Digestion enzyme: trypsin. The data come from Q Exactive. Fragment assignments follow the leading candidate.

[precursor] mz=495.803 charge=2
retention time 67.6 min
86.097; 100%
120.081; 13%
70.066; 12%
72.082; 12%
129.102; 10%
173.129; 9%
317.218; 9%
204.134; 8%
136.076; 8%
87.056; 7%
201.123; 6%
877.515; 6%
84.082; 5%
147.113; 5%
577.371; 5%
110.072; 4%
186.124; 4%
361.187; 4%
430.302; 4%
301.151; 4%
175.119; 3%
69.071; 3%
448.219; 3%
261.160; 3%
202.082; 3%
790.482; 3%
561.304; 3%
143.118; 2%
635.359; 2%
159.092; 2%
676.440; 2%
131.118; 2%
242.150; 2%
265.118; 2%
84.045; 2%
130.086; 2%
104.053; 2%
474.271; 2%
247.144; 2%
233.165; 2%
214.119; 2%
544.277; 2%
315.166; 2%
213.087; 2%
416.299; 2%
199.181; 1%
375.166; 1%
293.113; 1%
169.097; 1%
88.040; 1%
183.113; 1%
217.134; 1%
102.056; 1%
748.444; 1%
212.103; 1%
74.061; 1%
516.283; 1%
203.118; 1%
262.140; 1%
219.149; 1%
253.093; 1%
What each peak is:
- 147.113: y1 +K
- 204.134: y2 +G
- 317.218: y3 +I
- 430.302: y4 +I
- 577.371: y5 +F
- 676.440: y6 +V
- 790.482: y7 +N
- 877.515: y8 +S
- 201.123: b2 +IS
- 315.166: b3 +N
- 561.304: b5 +VF
- 129.102: y1-H2O
- 130.086: y1-NH3
- 186.124: y2-H2O
- 183.113: b2-H2O
- 544.277: b5-NH3
- 173.129: a2
- 202.082: int(SN)
- 214.119: int(NV)
- 219.149: int(VF-CO)
- 233.165: int(FI-CO)
- 247.144: int(VF)
- 261.160: int(FI)
- 301.151: int(SNV)
- 361.187: int(NVF)
- 448.219: int(SNVF)
- 474.271: int(NVFI)
- 72.082: imm. V
- 84.082: imm. K-NH3
- 86.097: imm. L/I
- 87.056: imm. N
- 120.081: imm. F
Hits:
  ISNVFIIGK: 0.99
Modifications: none; Chemical formula: C47H79N11O12; Cleavages seen: 8 of 8; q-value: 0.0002; Stretches of unproven order: none